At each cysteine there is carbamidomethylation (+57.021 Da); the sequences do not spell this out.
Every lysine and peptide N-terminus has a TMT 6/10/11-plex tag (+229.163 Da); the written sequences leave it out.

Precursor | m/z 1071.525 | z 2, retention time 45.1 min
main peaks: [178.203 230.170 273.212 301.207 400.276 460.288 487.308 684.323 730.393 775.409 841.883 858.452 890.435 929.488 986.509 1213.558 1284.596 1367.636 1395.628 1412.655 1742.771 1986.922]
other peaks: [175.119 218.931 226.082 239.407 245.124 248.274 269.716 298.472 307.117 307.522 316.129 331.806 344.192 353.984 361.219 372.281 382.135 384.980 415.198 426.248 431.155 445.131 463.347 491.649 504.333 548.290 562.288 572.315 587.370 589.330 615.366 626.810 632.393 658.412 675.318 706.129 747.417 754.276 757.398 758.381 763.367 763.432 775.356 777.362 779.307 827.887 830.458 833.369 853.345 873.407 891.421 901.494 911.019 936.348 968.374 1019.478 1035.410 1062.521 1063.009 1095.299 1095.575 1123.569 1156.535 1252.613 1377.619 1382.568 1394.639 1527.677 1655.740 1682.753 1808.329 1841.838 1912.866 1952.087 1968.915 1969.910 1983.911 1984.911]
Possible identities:
- AVSQDQAGHEDWEVVSR (very high)
Mods: only the fixed ones | Matched intensity: 79% | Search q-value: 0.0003 | Organism: Mus musculus | Neutral mass: 2141.035 Da | Order not fixed by the main ion series: V15-S16
Fragment ions: 175.119: y1 | 230.170: whole tag | 245.124: y2-NH3 | 273.212: a1 | 301.207: b1 | 316.129: internal-WE | 344.192: y3-NH3 | 361.219: y3 | 372.281: a2 | 382.135: internal-HED | 400.276: b2 | 415.198: internal-WEV | 431.155: internal-EDW | 460.288: y4 | 487.308: b3 | 562.288: b9++ | 587.370: a4 | 589.330: y5 | 615.366: b4 | 626.810: b10++ | 675.318: b11-H2O++ | 684.323: b11++ | 730.393: b5 | 757.398: y6-H2O | 758.381: y6-NH3 | 775.409: y6 | 777.362: b12++ | 830.458: a6 | 833.369: b13-NH3++ | 841.883: b13++ | 858.452: b6 | 873.407: y7-NH3 | 890.435: y7 | 891.421: b14++ | 901.494: a7 | 929.488: b7 | 986.509: b8 | 1019.478: y8 | 1062.521: p-H2O++ | 1063.009: p-NH3++ | 1095.575: a9 | 1123.569: b9 | 1156.535: y9 | 1213.558: y10 | 1252.613: b10 | 1284.596: y11 | 1367.636: b11 | 1394.639: y12-H2O | 1395.628: y12-NH3 | 1412.655: y12 | 1527.677: y13 | 1655.740: y14 | 1682.753: b13 | 1742.771: y15 | 1841.838: y16

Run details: Taxon: Mus musculus. Sample conditions: run type: fraction series; material: liver; genotype: Hlcs floxed; time: 24 h fasted; tmt mix: eGFP-injected control and iCre-injected Hlcs liver knockout; fraction: 8. The digestion used trypsin. Mass spectrometer Orbitrap Fusion Lumos, fragmentation HCD.